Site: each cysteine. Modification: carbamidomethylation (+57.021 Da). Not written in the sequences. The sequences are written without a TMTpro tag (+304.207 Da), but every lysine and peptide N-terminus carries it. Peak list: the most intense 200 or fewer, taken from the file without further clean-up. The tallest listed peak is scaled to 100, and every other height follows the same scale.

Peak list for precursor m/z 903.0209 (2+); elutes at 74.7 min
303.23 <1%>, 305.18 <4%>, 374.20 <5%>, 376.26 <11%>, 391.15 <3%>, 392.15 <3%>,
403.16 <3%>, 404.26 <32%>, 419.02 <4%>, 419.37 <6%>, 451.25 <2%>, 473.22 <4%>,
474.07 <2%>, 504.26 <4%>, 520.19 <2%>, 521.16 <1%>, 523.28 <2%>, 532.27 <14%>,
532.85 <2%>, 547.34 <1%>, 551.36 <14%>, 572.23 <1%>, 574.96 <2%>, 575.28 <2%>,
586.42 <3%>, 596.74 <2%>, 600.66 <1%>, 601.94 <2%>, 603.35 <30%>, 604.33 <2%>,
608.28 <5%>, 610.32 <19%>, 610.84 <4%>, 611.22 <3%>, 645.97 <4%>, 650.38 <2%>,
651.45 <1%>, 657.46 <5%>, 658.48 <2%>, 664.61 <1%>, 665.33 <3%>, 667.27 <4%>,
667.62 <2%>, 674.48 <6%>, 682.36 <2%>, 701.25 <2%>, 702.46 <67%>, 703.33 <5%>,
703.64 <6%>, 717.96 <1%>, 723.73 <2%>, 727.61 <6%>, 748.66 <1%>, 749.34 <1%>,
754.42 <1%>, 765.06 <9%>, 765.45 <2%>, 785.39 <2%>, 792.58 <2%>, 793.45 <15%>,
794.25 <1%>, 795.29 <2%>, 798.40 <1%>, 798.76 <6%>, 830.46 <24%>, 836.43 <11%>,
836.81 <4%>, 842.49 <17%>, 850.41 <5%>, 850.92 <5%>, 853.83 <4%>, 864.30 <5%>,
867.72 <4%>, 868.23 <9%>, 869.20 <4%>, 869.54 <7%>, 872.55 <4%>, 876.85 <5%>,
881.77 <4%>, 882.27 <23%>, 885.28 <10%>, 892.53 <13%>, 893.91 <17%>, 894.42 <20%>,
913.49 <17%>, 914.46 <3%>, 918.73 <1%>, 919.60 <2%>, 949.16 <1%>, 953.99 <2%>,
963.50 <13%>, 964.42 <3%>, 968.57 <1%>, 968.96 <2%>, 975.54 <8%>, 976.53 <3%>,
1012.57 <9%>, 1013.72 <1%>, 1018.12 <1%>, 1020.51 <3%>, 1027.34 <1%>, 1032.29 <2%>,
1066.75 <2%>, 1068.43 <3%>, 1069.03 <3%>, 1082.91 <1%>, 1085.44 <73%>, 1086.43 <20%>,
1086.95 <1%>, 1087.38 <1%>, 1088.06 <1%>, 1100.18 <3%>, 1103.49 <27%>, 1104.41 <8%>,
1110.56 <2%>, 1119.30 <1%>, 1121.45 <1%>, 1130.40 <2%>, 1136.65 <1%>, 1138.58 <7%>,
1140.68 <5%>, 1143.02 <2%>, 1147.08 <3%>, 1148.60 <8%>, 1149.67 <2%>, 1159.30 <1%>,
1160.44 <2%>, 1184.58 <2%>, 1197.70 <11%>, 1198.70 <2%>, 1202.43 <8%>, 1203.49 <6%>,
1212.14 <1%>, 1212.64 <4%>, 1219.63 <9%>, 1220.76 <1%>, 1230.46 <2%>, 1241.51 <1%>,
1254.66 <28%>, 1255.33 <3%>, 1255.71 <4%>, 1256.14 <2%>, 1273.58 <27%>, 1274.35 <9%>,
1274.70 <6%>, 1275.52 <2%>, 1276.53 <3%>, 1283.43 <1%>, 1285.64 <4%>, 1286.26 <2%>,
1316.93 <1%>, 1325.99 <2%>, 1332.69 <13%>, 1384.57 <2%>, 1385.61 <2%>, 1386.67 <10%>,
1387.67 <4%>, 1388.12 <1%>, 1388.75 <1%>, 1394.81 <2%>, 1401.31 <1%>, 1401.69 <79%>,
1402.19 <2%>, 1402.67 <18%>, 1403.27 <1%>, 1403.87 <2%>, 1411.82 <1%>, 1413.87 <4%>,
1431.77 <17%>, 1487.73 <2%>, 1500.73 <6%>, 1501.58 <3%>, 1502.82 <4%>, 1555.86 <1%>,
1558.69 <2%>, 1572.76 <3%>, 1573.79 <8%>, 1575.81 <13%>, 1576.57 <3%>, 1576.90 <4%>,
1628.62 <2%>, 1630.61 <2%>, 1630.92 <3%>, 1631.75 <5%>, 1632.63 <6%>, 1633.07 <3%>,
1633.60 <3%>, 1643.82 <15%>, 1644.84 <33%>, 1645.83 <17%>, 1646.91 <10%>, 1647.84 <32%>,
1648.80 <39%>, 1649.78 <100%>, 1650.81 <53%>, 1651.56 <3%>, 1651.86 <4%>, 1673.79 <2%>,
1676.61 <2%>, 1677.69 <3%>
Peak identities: y15 = 1401.69, b1 = 404.26, y14 = 1254.66, y10 = 913.49, b12 = 1431.77, y9 = 842.49, precursor-18(2+) = 893.91, b5 = 793.45, b2 = 551.36, b7 = 963.50, b6 = 892.53, b11 = 1332.69, a1 = 376.26, y13 = 1197.70, y11 = 1012.57, b10 = 1219.63, b9 = 1148.60, b14 = 1573.79, b3 = 608.28, y7 = 657.46, y12 = 1140.68, y4 = 374.20, b13 = 1502.82, y5 = 473.22, b12-18 = 1413.87, y10 iso1 = 914.46, b8 = 1020.51, y6 = 586.42, b4 = 665.33, b7 iso1 = 964.42, b15 = 1630.92, y13 iso1 = 1198.70, a2 = 523.28, a5 = 765.45, y5 iso1 = 474.07, b9 iso1 = 1149.67, y7 iso1 = 658.48, b5 iso1 = 794.25, y11 iso1 = 1013.72, b10 iso1 = 1220.76
Ranked matches:
  VFGGQVAGQALVAAGR: 99%
Modified residues: only the fixed ones
Chemical formula: C74[13C]7H134N22[15N]2O22
Calculated monoisotopic mass: 1804.0280 Da
Intensity explained: 26%
Neutral mass: 1804.027 Da
Order not fixed by the main ion series: none

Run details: The sample was sourced from Streptomyces formicae. Conditions of this sample: material: whole-cell biomass; medium: SFM agar; time: 5 days growth. The protease here was trypsin. Acquisition: CID on Orbitrap Eclipse. Expect fragment mass errors of up to 0.5 m/z.